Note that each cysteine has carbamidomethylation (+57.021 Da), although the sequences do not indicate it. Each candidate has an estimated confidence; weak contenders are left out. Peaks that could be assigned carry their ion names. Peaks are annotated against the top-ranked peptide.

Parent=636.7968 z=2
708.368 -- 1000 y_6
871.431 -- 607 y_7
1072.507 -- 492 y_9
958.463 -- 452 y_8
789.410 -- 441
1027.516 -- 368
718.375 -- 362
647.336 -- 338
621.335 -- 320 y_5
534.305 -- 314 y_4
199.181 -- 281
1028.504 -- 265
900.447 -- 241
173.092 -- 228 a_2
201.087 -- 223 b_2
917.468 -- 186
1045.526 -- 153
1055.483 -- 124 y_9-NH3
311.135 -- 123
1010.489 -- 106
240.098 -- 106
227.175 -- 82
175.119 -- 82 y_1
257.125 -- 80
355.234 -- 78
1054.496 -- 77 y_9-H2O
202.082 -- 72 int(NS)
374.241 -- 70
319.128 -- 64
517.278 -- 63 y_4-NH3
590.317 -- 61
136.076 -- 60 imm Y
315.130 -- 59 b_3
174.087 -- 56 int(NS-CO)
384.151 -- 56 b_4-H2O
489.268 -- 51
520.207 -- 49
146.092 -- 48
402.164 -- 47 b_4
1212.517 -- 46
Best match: AENSYSSPYVR 99%
Mods: none | Calculated monoisotopic mass: 1271.5782 Da | Precursor error: +0.6 ppm | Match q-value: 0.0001 | Protein match: Large ribosomal subunit protein bL9m (LOC113504868, A0A7E5WQY6) | Location: 123-133 | Residues whose order the peaks leave open: A1-E2, P8-V10

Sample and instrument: Species listed for the study: Spodoptera frugiperda and Trichoplusia ni. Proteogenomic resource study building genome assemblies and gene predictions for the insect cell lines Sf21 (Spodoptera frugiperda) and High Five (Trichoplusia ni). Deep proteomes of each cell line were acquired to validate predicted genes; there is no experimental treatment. Experimental condition: strain: High Five; material: cells; extract: tryptic peptides, high pH reversed-phase prefractionated; method: MaxQuant Andromeda peak list, HCD FTMS. Protease used: trypsin. Fragments with a clear isotope pattern were recalculated as singly charged ions.